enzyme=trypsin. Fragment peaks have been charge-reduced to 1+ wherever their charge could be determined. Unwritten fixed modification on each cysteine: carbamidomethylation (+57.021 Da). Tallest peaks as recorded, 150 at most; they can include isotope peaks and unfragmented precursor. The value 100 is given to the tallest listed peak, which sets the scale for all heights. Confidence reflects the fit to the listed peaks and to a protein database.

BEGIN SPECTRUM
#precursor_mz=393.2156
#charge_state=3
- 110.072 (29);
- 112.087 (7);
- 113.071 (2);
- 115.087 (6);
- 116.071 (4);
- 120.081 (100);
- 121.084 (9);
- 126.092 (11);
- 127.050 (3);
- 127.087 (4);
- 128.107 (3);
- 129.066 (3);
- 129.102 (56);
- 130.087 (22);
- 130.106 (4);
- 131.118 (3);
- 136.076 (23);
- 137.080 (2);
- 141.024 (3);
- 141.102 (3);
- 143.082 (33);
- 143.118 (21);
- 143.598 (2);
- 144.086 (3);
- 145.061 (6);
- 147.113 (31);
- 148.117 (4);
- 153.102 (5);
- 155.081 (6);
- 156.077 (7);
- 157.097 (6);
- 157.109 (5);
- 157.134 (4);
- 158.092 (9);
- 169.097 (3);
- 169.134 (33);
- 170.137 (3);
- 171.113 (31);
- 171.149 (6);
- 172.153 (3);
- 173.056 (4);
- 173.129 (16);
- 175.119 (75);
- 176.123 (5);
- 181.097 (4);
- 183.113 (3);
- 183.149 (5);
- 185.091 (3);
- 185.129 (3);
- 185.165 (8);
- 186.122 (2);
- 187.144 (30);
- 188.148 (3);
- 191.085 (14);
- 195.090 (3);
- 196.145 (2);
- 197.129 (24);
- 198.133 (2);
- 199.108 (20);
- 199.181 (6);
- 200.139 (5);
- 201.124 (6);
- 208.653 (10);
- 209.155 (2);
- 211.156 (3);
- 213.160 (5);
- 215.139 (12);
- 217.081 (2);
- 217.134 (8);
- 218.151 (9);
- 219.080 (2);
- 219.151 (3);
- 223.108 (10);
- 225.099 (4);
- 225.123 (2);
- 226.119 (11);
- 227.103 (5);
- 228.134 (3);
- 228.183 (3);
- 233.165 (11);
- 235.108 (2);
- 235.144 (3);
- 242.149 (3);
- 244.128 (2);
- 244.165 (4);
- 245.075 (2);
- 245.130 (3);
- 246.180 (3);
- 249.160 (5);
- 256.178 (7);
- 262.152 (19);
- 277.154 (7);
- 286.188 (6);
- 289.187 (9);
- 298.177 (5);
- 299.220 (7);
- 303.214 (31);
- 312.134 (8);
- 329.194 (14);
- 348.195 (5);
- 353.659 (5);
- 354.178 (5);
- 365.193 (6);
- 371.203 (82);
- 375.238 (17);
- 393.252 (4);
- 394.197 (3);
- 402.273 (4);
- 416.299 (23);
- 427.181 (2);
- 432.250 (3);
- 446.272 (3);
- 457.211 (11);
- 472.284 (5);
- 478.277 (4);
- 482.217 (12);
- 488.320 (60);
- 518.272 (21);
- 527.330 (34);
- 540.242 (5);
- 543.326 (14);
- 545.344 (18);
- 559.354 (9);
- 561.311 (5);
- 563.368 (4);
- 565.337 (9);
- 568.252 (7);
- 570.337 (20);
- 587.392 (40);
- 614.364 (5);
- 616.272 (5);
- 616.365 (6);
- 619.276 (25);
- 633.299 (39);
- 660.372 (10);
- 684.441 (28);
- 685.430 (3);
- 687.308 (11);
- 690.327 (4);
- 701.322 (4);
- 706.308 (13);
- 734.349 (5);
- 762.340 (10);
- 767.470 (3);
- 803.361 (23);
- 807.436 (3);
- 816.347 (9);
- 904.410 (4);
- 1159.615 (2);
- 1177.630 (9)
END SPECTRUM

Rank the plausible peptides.
- RVDFDELKR | 0.99

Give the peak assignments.
120.081 -> b2-NH3++ | 371.203 -> b3 | 175.119 -> y1 | 633.299 -> b5 | 527.330 -> y4-H2O | 303.214 -> y2 | 416.299 -> y3 | 518.272 -> b4 | 545.344 -> y4 | 660.372 -> y5 | 208.653 -> y3++ | 762.340 -> b6 | 158.092 -> y1-NH3 | 1177.630 -> p | 256.178 -> b2 | 112.087 -> immonium R-NH3 | 286.188 -> y2-NH3 | 176.123 -> y1 iso1 | 734.349 -> a6 | 616.272 -> b5-NH3 | 157.109 -> y1-H2O | 200.139 -> y3-NH3++ | 354.178 -> b3-NH3 | 228.183 -> a2 | 807.436 -> y6 | 209.155 -> y3++ iso1 | 143.598 -> y2-NH3++

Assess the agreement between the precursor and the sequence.
The calculated m/z is 393.2157, so the error is -0.1 ppm.

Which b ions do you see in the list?
b2, b3, b4, b5 and b6.